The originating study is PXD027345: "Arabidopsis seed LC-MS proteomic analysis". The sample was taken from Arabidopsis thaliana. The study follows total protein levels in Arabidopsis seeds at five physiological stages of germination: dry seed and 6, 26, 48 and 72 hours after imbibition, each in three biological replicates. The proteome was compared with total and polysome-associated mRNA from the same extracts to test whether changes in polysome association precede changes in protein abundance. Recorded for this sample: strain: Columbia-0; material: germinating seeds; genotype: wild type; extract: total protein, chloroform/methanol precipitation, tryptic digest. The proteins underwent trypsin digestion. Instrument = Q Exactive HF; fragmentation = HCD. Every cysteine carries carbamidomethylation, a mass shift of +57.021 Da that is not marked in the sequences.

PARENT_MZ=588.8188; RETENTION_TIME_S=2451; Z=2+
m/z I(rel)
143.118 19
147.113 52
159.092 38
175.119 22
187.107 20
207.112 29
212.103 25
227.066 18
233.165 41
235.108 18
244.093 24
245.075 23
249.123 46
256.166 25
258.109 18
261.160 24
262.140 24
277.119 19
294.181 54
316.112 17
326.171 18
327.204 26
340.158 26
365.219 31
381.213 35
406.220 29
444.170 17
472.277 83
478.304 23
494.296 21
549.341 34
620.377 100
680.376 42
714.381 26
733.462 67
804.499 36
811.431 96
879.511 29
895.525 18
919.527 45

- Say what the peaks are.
  147.113 → y1+ +K
294.181 → y2+ +F
365.219 → y3+ +A
478.304 → y4+ +L
549.341 → y5+ +A
620.377 → y6+ +A
733.462 → y7+ +I
804.499 → y8+ +A
919.527 → y9+ +D
258.109 → b3+ +GAE
444.170 → b5+ +DA
256.166 → int(AIA)
316.112 → int(AED)
327.204 → int(AIAA)

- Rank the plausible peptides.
  GAEDAIAALAFK, high